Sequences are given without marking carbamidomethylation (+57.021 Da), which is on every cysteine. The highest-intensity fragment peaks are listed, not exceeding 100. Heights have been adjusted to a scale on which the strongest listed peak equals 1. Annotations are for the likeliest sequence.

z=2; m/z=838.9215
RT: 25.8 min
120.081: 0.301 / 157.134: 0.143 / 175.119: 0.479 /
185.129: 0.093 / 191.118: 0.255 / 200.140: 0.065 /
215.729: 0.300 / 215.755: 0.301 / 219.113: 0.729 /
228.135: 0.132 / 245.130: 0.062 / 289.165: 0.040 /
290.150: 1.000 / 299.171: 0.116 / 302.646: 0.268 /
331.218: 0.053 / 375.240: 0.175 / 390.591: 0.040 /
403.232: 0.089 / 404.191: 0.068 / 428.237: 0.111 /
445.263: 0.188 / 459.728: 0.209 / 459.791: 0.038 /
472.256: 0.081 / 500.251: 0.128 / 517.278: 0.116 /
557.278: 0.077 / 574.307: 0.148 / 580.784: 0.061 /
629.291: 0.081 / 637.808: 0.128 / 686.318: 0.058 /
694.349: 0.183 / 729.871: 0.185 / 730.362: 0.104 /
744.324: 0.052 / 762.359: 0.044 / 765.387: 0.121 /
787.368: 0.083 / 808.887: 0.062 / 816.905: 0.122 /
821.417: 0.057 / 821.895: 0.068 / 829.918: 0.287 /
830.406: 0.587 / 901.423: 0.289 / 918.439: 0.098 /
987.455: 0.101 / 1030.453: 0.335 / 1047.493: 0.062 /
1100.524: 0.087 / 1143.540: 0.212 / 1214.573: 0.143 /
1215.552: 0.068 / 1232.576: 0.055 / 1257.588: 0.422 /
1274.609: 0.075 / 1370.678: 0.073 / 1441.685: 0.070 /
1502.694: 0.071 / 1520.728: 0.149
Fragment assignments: 175.119 y1 +R, 331.218 y2 +R, 445.263 y3 +N, 574.307 y4 +E, 918.439 y7 +NTE, 459.728 y7^2, 580.784 y9^2 +LE, 1274.609 y10 +N, 637.808 y10^2, 694.349 y11^2 +I, 729.871 y12^2 +A, 765.387 y13^2 +A, 219.113 b2 +FA, 290.150 b3 +A, 403.232 b4 +I, 517.278 b5 +N, 1232.576 b11, 428.237 y3-NH3, 557.278 y4-NH3, 686.318 y5-NH3, 787.368 y6-NH3, 1030.453 y8-NH3, 1143.540 y9-NH3, 1257.588 y10-NH3, 629.291 y10-NH3^2, 1370.678 y11-NH3, 500.251 b5-NH3, 1214.573 b11-H2O, 1215.552 b11-NH3, 191.118 a2, 375.240 a4, 829.918 prec-H2O^2, 830.406 prec-NH3^2, 157.134 int AI-CO, 185.129 int AI, 200.140 int IN-CO, 228.135 int IN, 299.171 int AIN, 120.081 Imm-F
ID: FAAINLENTEENRR
Confidence: 99%
Modifications: none
Molecular formula: C70H113N23O25
Error: +0.4 ppm
Cleavages seen: 10 of 13
Measured neutral mass: 1675.828 Da

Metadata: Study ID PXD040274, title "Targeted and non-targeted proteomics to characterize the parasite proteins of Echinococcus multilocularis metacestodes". Source organism: Echinococcus multilocularis. The study characterises the proteome of in vitro grown Echinococcus multilocularis metacestodes, comparing vesicle tissue, vesicle fluid and conditioned culture medium, plus vesicle fluid from infected mice, and uses targeted proteomics to follow uptake of HA-tagged antigen B subunits. The sample: material: metacestode vesicle tissue; method: nanoLC C18, Q Exactive, data-dependent label-free. Digestion enzyme: trypsin. The fragmentation method was HCD.